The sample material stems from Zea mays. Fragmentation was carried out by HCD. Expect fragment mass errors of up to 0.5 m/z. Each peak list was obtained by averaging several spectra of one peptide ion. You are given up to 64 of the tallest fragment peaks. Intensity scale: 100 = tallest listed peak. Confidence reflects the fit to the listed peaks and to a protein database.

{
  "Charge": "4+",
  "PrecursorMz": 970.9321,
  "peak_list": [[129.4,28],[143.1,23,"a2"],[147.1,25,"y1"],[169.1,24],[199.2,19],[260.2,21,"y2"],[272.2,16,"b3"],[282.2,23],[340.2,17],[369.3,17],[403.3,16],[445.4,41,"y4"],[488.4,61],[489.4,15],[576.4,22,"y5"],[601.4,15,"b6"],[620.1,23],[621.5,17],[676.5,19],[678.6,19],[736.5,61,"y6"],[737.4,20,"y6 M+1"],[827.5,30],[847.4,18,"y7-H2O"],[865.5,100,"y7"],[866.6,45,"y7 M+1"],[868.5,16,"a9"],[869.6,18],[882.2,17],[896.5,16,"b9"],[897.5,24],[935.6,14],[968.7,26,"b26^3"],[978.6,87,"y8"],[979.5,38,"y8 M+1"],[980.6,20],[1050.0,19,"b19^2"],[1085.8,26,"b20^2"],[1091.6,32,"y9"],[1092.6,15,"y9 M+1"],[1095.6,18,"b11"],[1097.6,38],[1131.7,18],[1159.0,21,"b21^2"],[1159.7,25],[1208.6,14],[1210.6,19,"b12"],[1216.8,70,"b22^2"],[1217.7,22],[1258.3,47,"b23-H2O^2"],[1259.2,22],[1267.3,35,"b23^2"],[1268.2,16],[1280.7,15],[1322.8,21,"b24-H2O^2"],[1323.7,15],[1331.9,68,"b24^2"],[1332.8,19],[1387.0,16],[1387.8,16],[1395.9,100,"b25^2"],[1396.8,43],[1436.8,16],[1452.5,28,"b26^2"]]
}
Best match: GLTAEESAHAQDYNFDHPDAFDTEQLLEC(cam)MGQLK, near certain, 99%
Modifications: carbamidomethylation on C29
Elemental formula: C166H246N44O60S2